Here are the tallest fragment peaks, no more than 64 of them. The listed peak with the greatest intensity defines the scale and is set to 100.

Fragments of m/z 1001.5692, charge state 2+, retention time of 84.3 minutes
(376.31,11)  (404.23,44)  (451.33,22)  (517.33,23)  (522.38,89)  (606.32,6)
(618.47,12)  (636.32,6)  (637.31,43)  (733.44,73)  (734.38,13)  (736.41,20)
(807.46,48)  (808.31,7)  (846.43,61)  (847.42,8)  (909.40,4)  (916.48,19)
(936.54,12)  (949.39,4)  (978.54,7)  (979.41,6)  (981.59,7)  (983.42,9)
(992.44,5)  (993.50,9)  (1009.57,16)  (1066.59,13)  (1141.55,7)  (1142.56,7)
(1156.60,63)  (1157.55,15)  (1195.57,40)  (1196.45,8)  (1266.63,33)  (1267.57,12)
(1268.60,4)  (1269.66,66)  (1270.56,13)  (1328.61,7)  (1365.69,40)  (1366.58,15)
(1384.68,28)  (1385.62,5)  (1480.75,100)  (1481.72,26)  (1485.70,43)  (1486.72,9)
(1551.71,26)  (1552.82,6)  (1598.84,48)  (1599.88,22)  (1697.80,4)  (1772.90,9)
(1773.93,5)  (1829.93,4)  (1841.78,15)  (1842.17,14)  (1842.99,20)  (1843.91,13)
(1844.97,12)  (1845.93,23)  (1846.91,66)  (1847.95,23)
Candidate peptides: {"(+304.21)-VITDIYGEAVDAK(+304.21)": "secure, 99%"}
Elemental formula: C78[13C]14H150N16[15N]4O28 | Monoisotopic mass: 2001.1280 Da | Mass error: -2.0 ppm | Bond coverage: 12 of 12 | Protein's organism: Streptomyces formicae | Specificity: one end was not made by the enzyme | Order not fixed by the main ion series: none
Peak identities:
376.31: a1
404.23: b1
451.33: y1
517.33: b2
522.38: y2
618.47: b3
637.31: y3
733.44: b4
734.38: b4 M+1
736.41: y4
807.46: y5
808.31: y5 M+1
846.43: b5
847.42: b5 M+1
936.54: y6
981.59: a6
993.50: y7
1009.57: b6
1066.59: b7
1156.60: y8
1157.55: y8 M+1
1195.57: b8
1196.45: b8 M+1
1266.63: b9
1267.57: b9 M+1
1269.66: y9
1270.56: y9 M+1
1365.69: b10
1366.58: b10 M+1
1384.68: y10
1385.62: y10 M+1
1480.75: b11
1481.72: b11 M+1
1485.70: y11
1486.72: y11 M+1
1551.71: b12
1552.82: b12 M+1
1598.84: y12
1599.88: y12 M+1

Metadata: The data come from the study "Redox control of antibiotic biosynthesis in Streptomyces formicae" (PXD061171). The sample was taken from Streptomyces formicae. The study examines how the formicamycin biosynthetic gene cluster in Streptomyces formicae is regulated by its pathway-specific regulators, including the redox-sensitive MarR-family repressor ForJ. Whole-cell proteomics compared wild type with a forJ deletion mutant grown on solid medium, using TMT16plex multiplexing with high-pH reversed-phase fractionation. Recorded for this sample: material: whole-cell biomass; medium: SFM agar; time: 5 days growth. Proteins were digested with trypsin. The measurements used Orbitrap Eclipse as the mass spectrometer and CID for fragmentation. Low-resolution MS/MS; allow 0.5 m/z on fragment masses.